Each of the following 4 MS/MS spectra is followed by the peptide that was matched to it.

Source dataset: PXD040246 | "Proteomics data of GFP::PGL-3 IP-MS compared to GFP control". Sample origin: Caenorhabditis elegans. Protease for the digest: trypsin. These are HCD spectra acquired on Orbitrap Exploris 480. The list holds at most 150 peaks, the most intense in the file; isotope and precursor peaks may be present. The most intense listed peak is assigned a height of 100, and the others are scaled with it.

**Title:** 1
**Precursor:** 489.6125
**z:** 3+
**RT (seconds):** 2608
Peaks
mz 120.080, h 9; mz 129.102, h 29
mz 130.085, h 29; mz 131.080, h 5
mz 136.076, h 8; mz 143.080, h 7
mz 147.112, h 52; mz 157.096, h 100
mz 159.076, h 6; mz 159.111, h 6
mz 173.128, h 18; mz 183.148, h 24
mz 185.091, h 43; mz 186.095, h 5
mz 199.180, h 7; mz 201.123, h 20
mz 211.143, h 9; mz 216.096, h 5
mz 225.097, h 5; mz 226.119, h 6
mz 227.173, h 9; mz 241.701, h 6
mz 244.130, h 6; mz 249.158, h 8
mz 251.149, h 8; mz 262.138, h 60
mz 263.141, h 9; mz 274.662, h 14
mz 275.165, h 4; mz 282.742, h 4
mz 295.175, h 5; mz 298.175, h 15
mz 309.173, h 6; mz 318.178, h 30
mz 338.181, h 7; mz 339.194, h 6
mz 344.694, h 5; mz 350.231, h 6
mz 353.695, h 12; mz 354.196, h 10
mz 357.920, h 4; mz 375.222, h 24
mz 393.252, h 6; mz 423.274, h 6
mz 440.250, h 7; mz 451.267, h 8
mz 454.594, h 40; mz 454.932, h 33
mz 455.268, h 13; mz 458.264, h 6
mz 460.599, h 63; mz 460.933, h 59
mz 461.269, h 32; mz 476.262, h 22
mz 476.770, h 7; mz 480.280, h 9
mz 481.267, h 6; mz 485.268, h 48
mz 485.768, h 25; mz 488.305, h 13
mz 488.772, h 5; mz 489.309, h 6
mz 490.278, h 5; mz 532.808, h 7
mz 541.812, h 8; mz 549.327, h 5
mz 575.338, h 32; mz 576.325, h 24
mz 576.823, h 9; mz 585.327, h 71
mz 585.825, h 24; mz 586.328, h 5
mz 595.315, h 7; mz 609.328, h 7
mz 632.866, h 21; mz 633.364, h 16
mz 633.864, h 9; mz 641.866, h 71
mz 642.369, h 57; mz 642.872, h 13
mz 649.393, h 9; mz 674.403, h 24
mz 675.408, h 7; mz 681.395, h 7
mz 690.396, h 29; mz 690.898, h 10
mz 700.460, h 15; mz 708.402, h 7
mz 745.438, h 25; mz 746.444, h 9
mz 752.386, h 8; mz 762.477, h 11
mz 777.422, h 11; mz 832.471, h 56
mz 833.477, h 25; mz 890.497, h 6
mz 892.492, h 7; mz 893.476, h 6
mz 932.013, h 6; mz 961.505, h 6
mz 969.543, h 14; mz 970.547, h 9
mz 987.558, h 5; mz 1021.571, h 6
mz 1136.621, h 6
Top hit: SPLSLHSAVSLIDK 0.99
Precursor mass error: +1.1 ppm | Source protein: Serine/threonine-protein phosphatase 4 regulatory subunit 1 (ppfr-1, G5ECH5) | Protein's organism: Caenorhabditis elegans
Assigned peaks: 147.112 -> y1, 262.138 -> y2, 375.222 -> y3, 575.338 -> y5, 674.403 -> y6, 745.438 -> y7, 832.471 -> y8, 969.543 -> y9, 485.268 -> y9 2+, 541.812 -> y10 2+, 585.327 -> y11 2+, 641.866 -> y12 2+, 690.396 -> y13 2+, 460.599 -> y13 3+, 185.091 -> b2, 298.175 -> b3, 318.178 -> b6 2+, 892.492 -> b9, 129.102 -> y1-H2O, 130.085 -> y1-NH3, 244.130 -> y2-H2O, 476.262 -> y9-H2O 2+, 532.808 -> y10-H2O 2+, 576.325 -> y11-H2O 2+, 632.866 -> y12-H2O 2+, 681.395 -> y13-H2O 2+, 480.280 -> b5-H2O, 309.173 -> b6-H2O 2+, 961.505 -> b10-H2O, 157.096 -> a2, 131.080 -> int. SA-CO, 159.076 -> int. SA, 173.128 -> int. LS-CO, 183.148 -> int. PL-CO, 199.180 -> int. LI-CO, 201.123 -> int. LS, 211.143 -> int. PL, 225.097 -> int. HS, 227.173 -> int. LI, 251.149 -> int. LH, 338.181 -> int. SLH, 451.267 -> int. LSLH, 186.095 -> b2 isotope, 263.141 -> y2 isotope, 460.933 -> y13 3+ isotope, 461.269 -> y13 3+ 2nd isotope, 485.768 -> y9 2+ isotope, 576.823 -> y11-H2O 2+ isotope, 585.825 -> y11 2+ isotope, 586.328 -> y11 2+ 2nd isotope, 633.364 -> y12-H2O 2+ isotope, 633.864 -> y12-H2O 2+ 2nd isotope, 642.369 -> y12 2+ isotope, 642.872 -> y12 2+ 2nd isotope, 675.408 -> y6 isotope, 690.898 -> y13 2+ isotope, 746.444 -> y7 isotope, 833.477 -> y8 isotope, 970.547 -> y9 isotope

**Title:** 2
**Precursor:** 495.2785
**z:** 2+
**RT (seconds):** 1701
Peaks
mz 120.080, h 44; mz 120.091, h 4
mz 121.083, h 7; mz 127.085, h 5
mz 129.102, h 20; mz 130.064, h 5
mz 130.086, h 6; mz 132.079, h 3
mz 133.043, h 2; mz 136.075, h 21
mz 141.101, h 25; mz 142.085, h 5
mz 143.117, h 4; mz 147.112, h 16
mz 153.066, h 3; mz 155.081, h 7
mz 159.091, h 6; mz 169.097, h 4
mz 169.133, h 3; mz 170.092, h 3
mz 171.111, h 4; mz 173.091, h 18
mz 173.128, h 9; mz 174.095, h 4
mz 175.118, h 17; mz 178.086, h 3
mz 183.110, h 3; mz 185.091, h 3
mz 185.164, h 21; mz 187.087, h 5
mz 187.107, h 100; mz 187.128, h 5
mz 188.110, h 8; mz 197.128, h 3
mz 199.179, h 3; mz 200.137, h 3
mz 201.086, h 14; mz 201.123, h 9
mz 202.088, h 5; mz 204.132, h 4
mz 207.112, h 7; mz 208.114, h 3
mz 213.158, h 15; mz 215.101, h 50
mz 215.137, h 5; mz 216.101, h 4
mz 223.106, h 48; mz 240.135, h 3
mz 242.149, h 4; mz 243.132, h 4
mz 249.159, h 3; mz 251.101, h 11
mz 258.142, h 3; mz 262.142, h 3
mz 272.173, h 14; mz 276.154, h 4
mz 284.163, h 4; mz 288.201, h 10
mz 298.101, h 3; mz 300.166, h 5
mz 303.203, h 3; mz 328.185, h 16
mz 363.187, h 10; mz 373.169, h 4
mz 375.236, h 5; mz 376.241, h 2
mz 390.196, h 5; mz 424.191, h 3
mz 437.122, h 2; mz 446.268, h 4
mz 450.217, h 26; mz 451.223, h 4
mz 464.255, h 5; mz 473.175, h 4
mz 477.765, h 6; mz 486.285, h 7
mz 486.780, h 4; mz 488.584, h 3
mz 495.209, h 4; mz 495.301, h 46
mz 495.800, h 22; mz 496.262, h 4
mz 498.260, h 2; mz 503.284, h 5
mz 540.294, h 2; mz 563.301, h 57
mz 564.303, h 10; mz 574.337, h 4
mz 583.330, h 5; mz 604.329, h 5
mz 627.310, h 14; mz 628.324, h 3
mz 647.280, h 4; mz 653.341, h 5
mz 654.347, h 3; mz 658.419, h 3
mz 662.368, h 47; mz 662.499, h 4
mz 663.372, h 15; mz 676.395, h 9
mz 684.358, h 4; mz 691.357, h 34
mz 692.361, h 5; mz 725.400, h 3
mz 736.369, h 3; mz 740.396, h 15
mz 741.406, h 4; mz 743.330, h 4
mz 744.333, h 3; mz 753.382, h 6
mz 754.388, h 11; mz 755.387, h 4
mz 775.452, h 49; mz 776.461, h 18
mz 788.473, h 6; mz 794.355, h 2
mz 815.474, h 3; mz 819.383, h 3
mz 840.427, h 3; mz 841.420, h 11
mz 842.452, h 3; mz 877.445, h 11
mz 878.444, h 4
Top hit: DVIVISSEK 0.99
Precursor mass error: -1.6 ppm | Source protein: FANCD2 (fcd-2, Q9U2H4) | Protein's organism: Caenorhabditis elegans
Assigned peaks: 147.112 -> y1, 276.154 -> y2, 363.187 -> y3, 450.217 -> y4, 563.301 -> y5, 662.368 -> y6, 775.452 -> y7, 215.101 -> b2, 328.185 -> b3, 129.102 -> y1-H2O, 130.086 -> y1-NH3, 258.142 -> y2-H2O, 187.107 -> a2, 188.110 -> a2 isotope, 451.223 -> y4 isotope, 564.303 -> y5 isotope, 663.372 -> y6 isotope, 776.461 -> y7 isotope

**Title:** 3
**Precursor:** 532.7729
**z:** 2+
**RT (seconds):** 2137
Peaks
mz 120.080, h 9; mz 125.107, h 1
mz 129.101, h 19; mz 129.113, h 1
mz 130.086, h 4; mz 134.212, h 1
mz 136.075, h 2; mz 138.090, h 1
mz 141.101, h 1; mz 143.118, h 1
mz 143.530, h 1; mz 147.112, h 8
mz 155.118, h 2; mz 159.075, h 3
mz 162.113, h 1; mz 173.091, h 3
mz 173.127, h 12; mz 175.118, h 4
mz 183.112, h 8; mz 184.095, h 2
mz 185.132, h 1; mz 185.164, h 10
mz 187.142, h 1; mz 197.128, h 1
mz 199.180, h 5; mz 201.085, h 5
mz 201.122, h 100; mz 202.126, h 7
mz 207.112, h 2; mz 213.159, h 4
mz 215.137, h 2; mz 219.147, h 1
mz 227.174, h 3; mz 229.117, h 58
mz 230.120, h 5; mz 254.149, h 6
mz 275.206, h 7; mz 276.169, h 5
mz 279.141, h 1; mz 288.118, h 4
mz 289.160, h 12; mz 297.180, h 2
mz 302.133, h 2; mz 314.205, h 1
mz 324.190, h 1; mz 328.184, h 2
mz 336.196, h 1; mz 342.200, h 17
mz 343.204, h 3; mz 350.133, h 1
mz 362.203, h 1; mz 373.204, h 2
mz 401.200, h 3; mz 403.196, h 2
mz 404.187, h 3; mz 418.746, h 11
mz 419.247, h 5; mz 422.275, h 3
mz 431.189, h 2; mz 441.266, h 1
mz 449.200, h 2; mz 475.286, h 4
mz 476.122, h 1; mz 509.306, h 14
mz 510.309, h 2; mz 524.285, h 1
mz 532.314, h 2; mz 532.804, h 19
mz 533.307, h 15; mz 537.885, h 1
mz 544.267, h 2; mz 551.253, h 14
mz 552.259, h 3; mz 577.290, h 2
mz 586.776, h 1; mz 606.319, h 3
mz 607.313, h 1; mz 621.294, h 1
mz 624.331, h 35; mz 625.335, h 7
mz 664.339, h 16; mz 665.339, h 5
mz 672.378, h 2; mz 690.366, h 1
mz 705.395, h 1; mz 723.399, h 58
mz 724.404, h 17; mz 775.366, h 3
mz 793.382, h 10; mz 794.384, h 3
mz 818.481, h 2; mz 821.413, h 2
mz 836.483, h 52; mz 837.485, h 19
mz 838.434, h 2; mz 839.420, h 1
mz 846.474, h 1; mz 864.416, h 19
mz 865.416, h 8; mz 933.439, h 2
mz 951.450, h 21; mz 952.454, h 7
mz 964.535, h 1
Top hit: LSAELFDNR 0.99
Precursor mass error: +1.3 ppm | Source protein: NR LBD domain-containing protein (CELE_Y39E4B.10, A0A679L8N0) | Protein's organism: Caenorhabditis elegans
Assigned peaks: 175.118 -> y1, 289.160 -> y2, 404.187 -> y3, 551.253 -> y4, 664.339 -> y5, 793.382 -> y6, 864.416 -> y7, 951.450 -> y8, 201.122 -> b2, 401.200 -> b4, 775.366 -> y6-H2O, 933.439 -> y8-H2O, 183.112 -> b2-H2O, 254.149 -> b3-H2O, 173.127 -> a2, 373.204 -> a4, 288.118 -> int. SAE, 120.080 -> imm(F), 129.113 -> imm(R), 202.126 -> b2 isotope, 552.259 -> y4 isotope, 665.339 -> y5 isotope, 794.384 -> y6 isotope, 865.416 -> y7 isotope, 952.454 -> y8 isotope

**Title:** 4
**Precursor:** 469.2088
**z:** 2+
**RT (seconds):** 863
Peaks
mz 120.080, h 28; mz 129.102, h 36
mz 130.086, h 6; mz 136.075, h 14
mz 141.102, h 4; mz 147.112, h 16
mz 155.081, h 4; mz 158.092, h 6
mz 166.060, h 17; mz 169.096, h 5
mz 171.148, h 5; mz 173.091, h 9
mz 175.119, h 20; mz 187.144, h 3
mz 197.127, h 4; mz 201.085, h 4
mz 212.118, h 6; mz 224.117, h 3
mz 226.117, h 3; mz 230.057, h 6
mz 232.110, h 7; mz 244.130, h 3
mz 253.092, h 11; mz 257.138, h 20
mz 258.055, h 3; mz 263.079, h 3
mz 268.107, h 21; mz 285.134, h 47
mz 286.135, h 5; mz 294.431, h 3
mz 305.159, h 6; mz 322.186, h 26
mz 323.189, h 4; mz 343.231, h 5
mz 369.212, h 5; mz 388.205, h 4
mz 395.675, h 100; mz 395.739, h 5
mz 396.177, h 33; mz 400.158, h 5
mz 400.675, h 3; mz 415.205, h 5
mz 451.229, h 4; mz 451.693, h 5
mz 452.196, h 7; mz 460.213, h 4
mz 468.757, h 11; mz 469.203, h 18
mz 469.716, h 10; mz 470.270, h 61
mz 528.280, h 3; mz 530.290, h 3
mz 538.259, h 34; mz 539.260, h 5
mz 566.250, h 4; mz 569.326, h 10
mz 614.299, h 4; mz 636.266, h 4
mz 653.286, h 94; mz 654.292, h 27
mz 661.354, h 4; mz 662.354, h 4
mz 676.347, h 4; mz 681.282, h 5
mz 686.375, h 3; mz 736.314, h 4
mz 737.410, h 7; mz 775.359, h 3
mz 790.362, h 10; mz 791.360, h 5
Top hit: FHDSEFR 0.90
Precursor mass error: -6.3 ppm | Source protein: Apical junction molecule ajm-1 (ajm-1, A0A1C3NSL9) | Protein's organism: Caenorhabditis elegans
Assigned peaks: 175.119 -> y1, 322.186 -> y2, 451.229 -> y3, 538.259 -> y4, 653.286 -> y5, 395.675 -> y6 2+, 285.134 -> b2, 400.158 -> b3, 158.092 -> y1-NH3, 305.159 -> y2-NH3, 636.266 -> y5-NH3, 257.138 -> a2, 253.092 -> int. HD, 120.080 -> imm(F), 286.135 -> b2 isotope, 323.189 -> y2 isotope, 396.177 -> y6 2+ isotope, 539.260 -> y4 isotope, 654.292 -> y5 isotope